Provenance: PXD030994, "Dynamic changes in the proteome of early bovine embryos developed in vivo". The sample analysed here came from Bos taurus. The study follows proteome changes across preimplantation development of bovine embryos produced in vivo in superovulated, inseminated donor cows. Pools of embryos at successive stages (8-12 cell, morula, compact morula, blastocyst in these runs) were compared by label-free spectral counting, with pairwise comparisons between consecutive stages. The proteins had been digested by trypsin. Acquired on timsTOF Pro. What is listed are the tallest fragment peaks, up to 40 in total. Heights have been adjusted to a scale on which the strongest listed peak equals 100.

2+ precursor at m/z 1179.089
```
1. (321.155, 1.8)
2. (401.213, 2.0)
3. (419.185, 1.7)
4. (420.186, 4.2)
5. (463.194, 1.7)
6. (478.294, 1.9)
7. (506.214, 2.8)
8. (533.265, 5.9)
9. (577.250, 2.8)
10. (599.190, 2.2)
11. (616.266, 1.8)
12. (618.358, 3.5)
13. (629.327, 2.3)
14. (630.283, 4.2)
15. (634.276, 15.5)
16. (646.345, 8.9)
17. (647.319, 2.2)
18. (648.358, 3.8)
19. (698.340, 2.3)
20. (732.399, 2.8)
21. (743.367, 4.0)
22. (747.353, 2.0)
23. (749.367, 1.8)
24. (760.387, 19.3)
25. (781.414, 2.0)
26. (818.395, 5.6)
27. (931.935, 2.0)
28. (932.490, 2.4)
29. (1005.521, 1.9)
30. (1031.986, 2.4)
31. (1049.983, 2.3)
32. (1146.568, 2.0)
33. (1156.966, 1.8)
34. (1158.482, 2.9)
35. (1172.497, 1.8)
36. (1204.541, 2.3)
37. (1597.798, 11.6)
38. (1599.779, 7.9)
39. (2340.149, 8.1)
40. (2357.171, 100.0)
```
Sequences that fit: {"NFSAIINPPQAC[Carbamidomethyl]ILAIGASEDR": "highly likely"}
Modifications: carbamidomethylation on C12; Monoisotopic mass: 2356.1845 Da; Explained intensity: 75%; Cleavages seen: 10 of 21; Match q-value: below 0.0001; From protein: Dihydrolipoyllysine-residue acetyltransferase component of pyruvate dehydrogenase complex (DLAT, P11180); Measured neutral mass: 2356.163 Da; Residues whose order the peaks leave open: N1-A4, P8-L14, E20-R22
Matched peaks: a3 321.155, y3 419.185, b4 420.186, y4 506.214, b5 533.265, y5 577.250, y6-H2O 616.266, b6-NH3 629.327, y6 634.276, b6 646.345, a7 732.399, b7-NH3 743.367, y7 747.353, b7 760.387, y8 818.395, y15 1597.798, precursor 2357.171